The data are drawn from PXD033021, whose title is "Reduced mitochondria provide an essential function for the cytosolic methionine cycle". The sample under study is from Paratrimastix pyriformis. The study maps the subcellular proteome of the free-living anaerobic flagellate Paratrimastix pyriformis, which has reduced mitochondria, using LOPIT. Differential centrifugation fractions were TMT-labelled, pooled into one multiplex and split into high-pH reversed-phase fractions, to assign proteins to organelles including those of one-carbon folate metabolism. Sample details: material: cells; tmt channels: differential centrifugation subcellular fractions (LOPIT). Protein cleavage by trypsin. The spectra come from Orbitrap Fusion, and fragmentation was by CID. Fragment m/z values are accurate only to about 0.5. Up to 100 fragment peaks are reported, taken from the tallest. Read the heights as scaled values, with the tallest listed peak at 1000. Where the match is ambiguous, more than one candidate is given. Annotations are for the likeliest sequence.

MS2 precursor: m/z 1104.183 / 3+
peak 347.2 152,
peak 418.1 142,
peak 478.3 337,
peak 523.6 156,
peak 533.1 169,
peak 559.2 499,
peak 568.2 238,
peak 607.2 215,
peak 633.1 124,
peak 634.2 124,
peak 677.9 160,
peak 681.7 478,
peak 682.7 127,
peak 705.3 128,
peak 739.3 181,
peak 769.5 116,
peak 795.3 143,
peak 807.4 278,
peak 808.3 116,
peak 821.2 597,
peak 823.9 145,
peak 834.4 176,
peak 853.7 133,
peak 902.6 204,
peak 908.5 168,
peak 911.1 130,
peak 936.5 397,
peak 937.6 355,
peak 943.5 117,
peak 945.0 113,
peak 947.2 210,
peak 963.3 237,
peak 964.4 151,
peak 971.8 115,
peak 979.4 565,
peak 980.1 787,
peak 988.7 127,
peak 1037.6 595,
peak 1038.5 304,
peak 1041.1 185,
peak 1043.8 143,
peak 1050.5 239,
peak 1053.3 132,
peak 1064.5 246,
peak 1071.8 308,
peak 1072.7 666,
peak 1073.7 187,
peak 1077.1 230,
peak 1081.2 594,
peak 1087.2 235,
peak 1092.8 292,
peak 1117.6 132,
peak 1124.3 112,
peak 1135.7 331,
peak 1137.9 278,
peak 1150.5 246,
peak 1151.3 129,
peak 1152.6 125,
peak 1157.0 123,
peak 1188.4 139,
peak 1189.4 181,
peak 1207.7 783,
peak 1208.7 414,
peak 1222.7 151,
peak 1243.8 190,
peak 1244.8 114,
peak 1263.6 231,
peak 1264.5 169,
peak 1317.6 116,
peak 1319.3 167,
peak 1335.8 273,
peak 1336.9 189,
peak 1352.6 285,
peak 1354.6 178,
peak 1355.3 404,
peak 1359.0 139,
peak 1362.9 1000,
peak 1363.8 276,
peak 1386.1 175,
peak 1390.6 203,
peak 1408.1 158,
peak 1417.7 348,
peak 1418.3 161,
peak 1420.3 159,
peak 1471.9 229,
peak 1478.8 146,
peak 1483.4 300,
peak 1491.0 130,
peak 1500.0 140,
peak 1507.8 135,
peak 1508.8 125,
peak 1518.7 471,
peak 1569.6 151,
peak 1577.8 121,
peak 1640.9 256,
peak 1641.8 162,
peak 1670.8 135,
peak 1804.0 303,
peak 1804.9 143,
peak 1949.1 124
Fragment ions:
m/z 347.2: y3
m/z 478.3: y4
m/z 607.2: y5
m/z 807.4: y7
m/z 936.5: y8
m/z 1037.6: y9
m/z 1207.7: y11
m/z 1335.8: y12
m/z 1507.8: y14
m/z 1670.8: y15
m/z 1124.3: y20 2+
m/z 834.4: b6
m/z 1064.5: b8
m/z 1135.7: b9
m/z 1263.6: b10
m/z 1362.9: b11
m/z 1640.9: b13
m/z 821.2: b13 2+
m/z 1804.0: b14
m/z 902.6: b14 2+
m/z 988.7: b16 2+
m/z 1081.2: b18 2+
m/z 1137.9: b19 2+
m/z 1188.4: b20 2+
m/z 1317.6: b22 2+
m/z 1518.7: b26 2+
m/z 1117.6: b9-H2O
m/z 1043.8: b17-H2O 2+
m/z 1243.8: b21-H2O 2+
m/z 808.3: y7 iso1
m/z 1038.5: y9 iso1
m/z 1208.7: y11 iso1
m/z 1264.5: b10 iso1
m/z 1336.9: y12 iso1
m/z 1363.8: b11 iso1
m/z 1508.8: y14 iso1
m/z 1641.8: b13 iso1
m/z 1804.9: b14 iso1
First choice: (tmt)-SSMVAEETAQVDYYTAQGLTEEAEMATR, 0.99
Formula: C136[13C]4H221N34[15N]O53S2
Matched intensity: 45%
Cleavages seen: 18 of 27
From protein: Uncharacterized protein (PAPYR_6508, A0ABQ8UHC5)
Neutral mass: 3309.527 Da
Peptide ends: one end was not made by the enzyme